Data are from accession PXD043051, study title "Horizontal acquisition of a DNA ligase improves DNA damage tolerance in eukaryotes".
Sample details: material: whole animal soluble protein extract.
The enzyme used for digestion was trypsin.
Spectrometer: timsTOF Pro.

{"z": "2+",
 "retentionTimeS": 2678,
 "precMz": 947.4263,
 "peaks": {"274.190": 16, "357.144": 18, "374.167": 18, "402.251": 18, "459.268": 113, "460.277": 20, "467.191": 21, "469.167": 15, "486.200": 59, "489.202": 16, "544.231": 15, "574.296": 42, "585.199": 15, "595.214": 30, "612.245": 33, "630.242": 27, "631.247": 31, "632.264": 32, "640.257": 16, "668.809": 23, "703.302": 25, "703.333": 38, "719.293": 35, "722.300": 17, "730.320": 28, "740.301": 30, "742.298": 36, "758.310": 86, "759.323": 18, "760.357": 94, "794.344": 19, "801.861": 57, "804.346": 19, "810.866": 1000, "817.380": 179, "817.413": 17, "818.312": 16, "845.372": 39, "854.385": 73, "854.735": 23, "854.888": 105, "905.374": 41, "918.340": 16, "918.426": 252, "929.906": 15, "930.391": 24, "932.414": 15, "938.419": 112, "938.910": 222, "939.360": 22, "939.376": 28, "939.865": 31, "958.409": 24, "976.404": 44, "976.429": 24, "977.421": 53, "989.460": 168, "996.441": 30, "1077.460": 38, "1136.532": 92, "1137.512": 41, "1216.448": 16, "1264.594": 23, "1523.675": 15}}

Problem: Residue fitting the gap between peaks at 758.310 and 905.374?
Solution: The residue mass of phenylalanine (F) is 147.068, which matches the gap of 147.064.

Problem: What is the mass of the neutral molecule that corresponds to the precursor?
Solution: Subtract 1.00728 from the m/z and multiply the result by 2: 1892.838 Da.

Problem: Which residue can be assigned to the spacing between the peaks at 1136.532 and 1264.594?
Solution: The gap equals 128.062 and corresponds to glutamine (Q), which has a residue mass of 128.059.

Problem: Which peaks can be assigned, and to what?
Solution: 274.190 (y2), 402.251 (y3), 459.268 (y4), 574.296 (y5), 703.333 (y6), 760.357 (y7), 817.380 (y8), 918.426 (y9), 989.460 (y10), 1136.532 (y11), 1264.594 (y12), 1523.675 (y15), 810.866 (y16^2+), 854.385 (y17^2+), 486.200 (b4), 630.242 (b6), 758.310 (b7), 905.374 (b8), 976.404 (b9), 1077.460 (b10), 801.861 (y16-H2O^2+), 845.372 (y17-H2O^2+), 612.245 (b6-H2O), 740.301 (b7-H2O), 958.409 (b9-H2O), 730.320 (a7), 938.419 (precursor-H2O^2+), 938.910 (precursor-NH3^2+), 632.264 (internal PDGSQF), 854.888 (y17^2+ 13C)

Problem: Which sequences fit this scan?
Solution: WSPDGSQFATGGEDGQVR 0.99

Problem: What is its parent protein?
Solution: Intraflagellar transport protein 80-like protein (EDS130_LOCUS26309, A0A814XNT7, Adineta ricciae), residues 124 to 141 (other genes whose proteins hold it: 12).

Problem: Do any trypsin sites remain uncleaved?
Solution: Missed cleavages: none.

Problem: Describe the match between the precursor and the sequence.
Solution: Calculation gives m/z 947.4217, hence an error of +4.8 ppm.